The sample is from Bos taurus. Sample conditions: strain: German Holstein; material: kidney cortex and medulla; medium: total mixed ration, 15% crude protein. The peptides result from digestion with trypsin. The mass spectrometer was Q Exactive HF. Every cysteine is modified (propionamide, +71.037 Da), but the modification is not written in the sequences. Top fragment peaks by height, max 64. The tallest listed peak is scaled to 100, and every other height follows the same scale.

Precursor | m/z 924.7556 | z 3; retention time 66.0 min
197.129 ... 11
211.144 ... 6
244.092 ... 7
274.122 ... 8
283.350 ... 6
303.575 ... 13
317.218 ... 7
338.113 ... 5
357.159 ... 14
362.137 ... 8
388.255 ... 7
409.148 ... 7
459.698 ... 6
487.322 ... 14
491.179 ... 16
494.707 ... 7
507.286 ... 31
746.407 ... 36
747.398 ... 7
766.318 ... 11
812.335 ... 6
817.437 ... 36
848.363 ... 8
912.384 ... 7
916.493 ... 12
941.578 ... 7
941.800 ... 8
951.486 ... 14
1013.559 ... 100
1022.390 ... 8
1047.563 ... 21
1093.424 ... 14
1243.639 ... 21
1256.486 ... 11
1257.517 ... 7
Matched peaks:
ion	m/z
internal-PV	197.129
internal-PL	211.144
internal-CV	274.122
y3+	317.218
internal-YC	338.113
b3+	362.137
y4+	388.255
y5+	487.322
b4+	491.179
y11++	507.286
y8+	746.407
internal-PLM[+15.9949]CAY	766.318
y9+	817.437
b7+	848.363
y10+	916.493
y11+	1013.559
b8+	1022.390
b9+	1093.424
y13+	1243.639
b10+	1256.486
Proposed peptide: MTEEPLM[+15.9949]CAYCVTEPVAGSDVAGIK, 98%
Chemical formula: C117H190N28O41S4
Theoretical neutral mass: 2771.2526 Da
Precursor error: -2.8 ppm
Cleavages seen: 14 of 24
Protein match: Medium-chain specific acyl-CoA dehydrogenase, mitochondrial (ACADM, Q3SZB4)
Species: Bos taurus